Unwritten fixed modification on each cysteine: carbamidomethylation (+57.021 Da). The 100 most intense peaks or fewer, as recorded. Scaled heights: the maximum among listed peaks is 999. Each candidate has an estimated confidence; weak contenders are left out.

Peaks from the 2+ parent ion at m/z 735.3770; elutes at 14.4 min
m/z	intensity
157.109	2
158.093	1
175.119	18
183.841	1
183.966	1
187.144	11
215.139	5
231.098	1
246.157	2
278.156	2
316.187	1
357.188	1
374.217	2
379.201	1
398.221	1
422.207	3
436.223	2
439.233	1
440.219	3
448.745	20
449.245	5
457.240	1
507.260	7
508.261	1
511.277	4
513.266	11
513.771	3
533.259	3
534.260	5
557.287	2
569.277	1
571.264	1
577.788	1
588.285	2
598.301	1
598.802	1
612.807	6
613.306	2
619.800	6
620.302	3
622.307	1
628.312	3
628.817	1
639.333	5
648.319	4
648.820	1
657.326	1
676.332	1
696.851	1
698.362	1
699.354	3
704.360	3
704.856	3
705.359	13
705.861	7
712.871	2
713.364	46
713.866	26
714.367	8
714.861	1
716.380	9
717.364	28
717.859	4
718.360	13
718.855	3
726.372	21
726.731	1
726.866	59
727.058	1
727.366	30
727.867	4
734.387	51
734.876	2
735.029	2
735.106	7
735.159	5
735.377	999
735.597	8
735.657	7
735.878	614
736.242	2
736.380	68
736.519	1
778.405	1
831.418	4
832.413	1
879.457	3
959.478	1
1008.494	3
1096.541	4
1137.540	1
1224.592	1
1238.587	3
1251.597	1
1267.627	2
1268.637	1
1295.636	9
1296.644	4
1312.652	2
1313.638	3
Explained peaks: 157.109: y1-H2O, 158.093: y1-NH3, 175.119: y1, 187.144: a2, 215.139: b2, 231.098: int. TE, 246.157: y2, 316.187: b3, 357.188: y3-NH3, 374.217: y3, 398.221: y6²⁺, 448.745: y7²⁺, 449.245: y7²⁺ M+1, 511.277: y4, 513.266: y8²⁺, 513.771: y8²⁺ M+1, 569.277: y9-NH3²⁺, 577.788: y9²⁺, 612.807: b10²⁺, 613.306: b10²⁺ M+1, 619.800: y10-NH3²⁺, 620.302: y10-NH3²⁺ M+1, 622.307: y5-NH3, 628.312: y10²⁺, 628.817: y10²⁺ M+1, 639.333: y5, 648.319: b11²⁺, 648.820: b11²⁺ M+1, 726.372: prec-H2O²⁺, 726.866: prec-NH3²⁺, 727.366: prec-NH3²⁺ M+1, 727.867: prec-NH3²⁺ M+2, 735.377: prec²⁺, 735.878: prec²⁺ M+1, 736.380: prec²⁺ M+2, 778.405: y6-NH3, 831.418: b7, 879.457: y7-NH3, 959.478: b8, 1008.494: y8-NH3, 1096.541: b9, 1137.540: y9-NH3, 1224.592: b10, 1238.587: y10-NH3, 1295.636: b11, 1296.644: b11 M+1
ID: TLTEETRQHQAR (99%)
Mods: none
Formula: C59H100N22O22
Monoisotopic mass: 1468.7383 Da
Precursor mass error: +0.8 ppm
Matched intensity: 86%
Bond coverage: 10 of 11
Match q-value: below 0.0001
From protein: ATPase family AAA domain-containing protein 3A (Atad3a, Q925I1)
Species: Mus musculus
Precursor neutral mass: 1468.739 Da

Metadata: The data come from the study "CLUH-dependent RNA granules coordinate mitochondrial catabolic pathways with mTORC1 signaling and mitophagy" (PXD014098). organism=Mus musculus. Sample conditions: material: primary hepatocytes; genotype: liver-specific Cluh knockout. Protein cleavage by trypsin. Instrument and fragmentation method: Q Exactive, HCD.